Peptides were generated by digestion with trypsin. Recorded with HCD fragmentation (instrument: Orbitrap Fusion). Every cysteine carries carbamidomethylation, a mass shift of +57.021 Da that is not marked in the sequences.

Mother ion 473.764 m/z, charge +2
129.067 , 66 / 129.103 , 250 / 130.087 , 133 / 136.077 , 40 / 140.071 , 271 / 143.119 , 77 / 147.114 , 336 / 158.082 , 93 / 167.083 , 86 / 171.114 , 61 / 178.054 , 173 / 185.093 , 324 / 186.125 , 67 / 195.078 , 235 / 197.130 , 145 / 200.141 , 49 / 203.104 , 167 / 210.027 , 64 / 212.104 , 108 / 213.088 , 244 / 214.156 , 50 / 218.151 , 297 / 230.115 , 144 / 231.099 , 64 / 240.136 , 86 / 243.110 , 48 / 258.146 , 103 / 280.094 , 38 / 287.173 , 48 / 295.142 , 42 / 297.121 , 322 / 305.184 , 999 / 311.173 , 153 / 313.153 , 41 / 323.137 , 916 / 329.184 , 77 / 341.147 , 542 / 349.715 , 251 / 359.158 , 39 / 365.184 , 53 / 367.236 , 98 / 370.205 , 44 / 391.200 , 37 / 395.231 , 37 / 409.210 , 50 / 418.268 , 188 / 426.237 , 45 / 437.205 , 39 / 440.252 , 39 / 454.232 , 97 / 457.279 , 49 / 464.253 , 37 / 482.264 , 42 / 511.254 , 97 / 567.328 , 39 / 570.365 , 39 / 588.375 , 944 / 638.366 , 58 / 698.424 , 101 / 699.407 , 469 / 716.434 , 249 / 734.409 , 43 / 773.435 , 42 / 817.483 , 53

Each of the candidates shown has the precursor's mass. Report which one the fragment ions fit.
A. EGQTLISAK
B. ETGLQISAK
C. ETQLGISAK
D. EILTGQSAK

Which one? C, ETQLGISAK. b and y ions with a match: 5 for A, 7 for B, 9 for C and 4 for D.

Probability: 99%
Assigned peaks: 129.103 (y1-H2O), 130.087 (y1-NH3), 143.119 (int. LG-CO), 147.114 (y1), 171.114 (int. LG), 200.141 (y2-H2O), 203.104 (a2), 212.104 (int. TQ-H2O), 213.088 (b2-H2O), 218.151 (y2), 230.115 (int. TQ), 231.099 (b2), 240.136 (int. GIS-H2O), 258.146 (int. GIS), 287.173 (y3-H2O), 305.184 (y3), 329.184 (int. GISA), 341.147 (b3-H2O), 349.715 (y7-H2O 2+), 359.158 (b3), 418.268 (y4), 454.232 (b4-H2O), 457.279 (y5-H2O), 511.254 (b5-H2O), 570.365 (y6-H2O), 588.375 (y6), 698.424 (y7-H2O), 699.407 (y7-NH3), 716.434 (y7), 817.483 (y8)